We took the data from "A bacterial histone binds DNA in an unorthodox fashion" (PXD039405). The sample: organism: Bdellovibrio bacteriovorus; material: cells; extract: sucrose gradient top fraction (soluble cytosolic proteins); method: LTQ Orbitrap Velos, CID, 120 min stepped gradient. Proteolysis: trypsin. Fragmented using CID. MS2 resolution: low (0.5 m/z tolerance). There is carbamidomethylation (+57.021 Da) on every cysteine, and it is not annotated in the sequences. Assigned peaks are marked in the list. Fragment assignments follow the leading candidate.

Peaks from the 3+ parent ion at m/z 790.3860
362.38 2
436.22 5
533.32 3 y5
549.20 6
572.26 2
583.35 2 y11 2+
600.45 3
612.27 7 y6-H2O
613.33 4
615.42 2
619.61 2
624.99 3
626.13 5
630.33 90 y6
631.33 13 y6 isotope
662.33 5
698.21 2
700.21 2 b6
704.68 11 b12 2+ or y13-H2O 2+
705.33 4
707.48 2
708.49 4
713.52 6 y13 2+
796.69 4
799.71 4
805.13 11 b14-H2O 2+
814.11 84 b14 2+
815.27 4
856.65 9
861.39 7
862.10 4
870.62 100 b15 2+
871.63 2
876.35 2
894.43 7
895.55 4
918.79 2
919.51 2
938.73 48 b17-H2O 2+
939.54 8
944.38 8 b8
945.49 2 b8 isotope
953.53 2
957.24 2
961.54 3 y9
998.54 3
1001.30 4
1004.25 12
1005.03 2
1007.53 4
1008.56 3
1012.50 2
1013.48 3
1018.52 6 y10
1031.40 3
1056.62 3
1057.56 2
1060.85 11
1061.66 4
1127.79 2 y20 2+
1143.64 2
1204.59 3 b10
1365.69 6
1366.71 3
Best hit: DLDISRDEPYFGFAIPGTNNK [0.99]
Modifications: none
Calculated monoisotopic mass: 2368.1335 Da
Intensity explained: 69%
Protein match: Methionine--tRNA ligase (metG, Q6MMA3)
Location: 227-247
Taxon: Bdellovibrio bacteriovorus
Precursor neutral mass: 2368.136 Da
Order not fixed by the main ion series: L2-R6, D7-E8, P9-Y10, F13-A14, G17-K21